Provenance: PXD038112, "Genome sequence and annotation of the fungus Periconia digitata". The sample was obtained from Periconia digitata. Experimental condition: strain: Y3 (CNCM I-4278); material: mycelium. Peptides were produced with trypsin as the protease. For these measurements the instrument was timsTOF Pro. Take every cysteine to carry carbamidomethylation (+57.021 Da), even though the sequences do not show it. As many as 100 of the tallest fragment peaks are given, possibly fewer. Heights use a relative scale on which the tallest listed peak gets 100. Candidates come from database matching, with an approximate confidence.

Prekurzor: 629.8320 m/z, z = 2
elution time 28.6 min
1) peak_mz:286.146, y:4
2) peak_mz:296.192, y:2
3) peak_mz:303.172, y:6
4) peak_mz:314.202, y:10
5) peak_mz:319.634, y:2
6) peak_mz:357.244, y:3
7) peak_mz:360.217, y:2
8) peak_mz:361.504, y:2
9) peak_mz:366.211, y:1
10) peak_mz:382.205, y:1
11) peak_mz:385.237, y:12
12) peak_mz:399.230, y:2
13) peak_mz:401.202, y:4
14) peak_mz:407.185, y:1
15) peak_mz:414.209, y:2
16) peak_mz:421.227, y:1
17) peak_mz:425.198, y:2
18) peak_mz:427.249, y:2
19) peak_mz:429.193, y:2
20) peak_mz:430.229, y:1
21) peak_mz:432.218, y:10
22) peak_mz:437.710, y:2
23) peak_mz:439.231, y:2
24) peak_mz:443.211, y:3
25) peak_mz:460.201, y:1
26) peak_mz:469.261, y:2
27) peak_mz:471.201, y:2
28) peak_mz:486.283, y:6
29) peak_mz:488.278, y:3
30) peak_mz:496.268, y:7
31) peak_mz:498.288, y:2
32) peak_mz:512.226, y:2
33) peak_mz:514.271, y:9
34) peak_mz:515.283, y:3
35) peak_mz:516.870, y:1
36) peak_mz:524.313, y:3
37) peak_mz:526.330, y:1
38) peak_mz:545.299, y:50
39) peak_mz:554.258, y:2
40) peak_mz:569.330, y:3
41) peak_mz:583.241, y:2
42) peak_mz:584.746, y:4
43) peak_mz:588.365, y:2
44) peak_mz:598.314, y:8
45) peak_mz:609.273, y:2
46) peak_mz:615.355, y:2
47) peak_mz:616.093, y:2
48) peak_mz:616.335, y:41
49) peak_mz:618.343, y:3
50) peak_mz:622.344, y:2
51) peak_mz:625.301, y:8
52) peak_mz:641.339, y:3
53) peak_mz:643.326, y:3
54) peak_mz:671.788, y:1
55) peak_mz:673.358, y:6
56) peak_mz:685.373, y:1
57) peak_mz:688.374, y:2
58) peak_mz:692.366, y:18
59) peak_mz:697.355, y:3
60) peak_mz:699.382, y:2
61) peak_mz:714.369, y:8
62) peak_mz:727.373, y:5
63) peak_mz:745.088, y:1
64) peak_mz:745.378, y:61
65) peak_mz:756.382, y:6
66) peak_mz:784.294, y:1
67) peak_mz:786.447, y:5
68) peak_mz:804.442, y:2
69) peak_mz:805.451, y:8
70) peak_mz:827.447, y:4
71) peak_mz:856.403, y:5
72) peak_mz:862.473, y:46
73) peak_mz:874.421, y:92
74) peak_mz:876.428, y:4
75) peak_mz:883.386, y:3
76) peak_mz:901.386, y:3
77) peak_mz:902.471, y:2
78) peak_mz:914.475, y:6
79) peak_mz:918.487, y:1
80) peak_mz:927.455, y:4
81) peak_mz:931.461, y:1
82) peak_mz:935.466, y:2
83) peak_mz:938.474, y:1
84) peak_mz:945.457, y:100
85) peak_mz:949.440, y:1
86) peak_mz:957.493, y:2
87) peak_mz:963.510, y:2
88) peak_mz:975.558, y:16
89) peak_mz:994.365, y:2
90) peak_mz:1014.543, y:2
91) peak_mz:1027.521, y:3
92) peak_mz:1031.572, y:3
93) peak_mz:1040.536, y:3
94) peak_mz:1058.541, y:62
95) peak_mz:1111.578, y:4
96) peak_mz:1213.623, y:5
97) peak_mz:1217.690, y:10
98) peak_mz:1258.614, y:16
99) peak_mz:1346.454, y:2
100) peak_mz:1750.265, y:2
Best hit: SLLAEEALEAGR (near certain)
Mods: none; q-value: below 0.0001; Taxon: Periconia digitata
Peak labels: 303.172 -> y3, 432.218 -> y4, 545.299 -> y5, 616.335 -> y6, 745.378 -> y7, 874.421 -> y8, 437.710 -> y8(2+), 945.457 -> y9, 1058.541 -> y10, 314.202 -> b3, 385.237 -> b4, 643.326 -> b6, 714.369 -> b7, 827.447 -> b8, 1027.521 -> b10, 286.146 -> y3-NH3, 414.209 -> y4-H2O, 727.373 -> y7-H2O, 856.403 -> y8-H2O, 429.193 -> y8-NH3(2+), 927.455 -> y9-H2O, 1040.536 -> y10-H2O, 296.192 -> b3-H2O, 496.268 -> b5-H2O, 938.474 -> b9-H2O, 357.244 -> a4, 427.249 -> int. LLAE, 443.211 -> int. LAEE